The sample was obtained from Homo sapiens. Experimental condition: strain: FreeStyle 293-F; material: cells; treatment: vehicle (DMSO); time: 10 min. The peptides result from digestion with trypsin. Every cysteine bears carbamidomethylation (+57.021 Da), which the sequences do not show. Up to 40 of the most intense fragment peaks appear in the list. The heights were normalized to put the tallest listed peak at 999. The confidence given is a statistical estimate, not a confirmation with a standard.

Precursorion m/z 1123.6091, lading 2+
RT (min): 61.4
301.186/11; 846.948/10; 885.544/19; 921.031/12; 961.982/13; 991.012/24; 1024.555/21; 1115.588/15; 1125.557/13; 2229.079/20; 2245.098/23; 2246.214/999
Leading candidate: VVKPLDYEAMQSLQLSIGVR
How sure: 60%
Explained peaks:
885.544,y8
1024.555,y18++
2246.214,p